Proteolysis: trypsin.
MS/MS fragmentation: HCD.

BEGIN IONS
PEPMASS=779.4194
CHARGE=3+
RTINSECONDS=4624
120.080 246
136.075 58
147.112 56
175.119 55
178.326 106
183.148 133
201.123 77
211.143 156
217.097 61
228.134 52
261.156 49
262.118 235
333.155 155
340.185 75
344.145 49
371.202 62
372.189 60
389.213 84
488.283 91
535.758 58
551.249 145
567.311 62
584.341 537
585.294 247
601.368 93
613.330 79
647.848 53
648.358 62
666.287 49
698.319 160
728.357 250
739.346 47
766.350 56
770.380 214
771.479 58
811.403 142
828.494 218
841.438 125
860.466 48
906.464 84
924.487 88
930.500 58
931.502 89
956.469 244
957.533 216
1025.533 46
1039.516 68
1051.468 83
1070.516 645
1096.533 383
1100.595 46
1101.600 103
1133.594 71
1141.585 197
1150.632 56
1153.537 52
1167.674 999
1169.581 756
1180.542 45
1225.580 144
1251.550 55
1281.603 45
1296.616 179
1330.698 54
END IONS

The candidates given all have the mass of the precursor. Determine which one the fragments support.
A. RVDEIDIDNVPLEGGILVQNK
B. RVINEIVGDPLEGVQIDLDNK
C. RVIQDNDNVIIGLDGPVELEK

Choice A, RVDEIDIDNVPLEGGILVQNK. Totals of matched b and y ions: 19 for A, 4 for B and 2 for C.

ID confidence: confident, 99%
Peak identities:
mz,ion
1167.674,y11
1169.581,b10
1070.516,b9
584.341,y11^2+
728.357,b6
585.294,b10^2+
120.080,b2-17^2+
956.469,b8
828.494,y8
957.533,y9
1141.585,a10
211.143,internal-PL
183.148,internal-PL-28
841.438,b7
601.368,y5
488.283,y4
389.213,y3
613.330,b5
340.185,internal-PLE
371.202,b3
567.311,internal-PLEGGI
372.189,y3-17
535.758,b9^2+
771.479,y7
147.112,y1
228.134,internal-VQ
344.145,internal-VDE
261.156,y2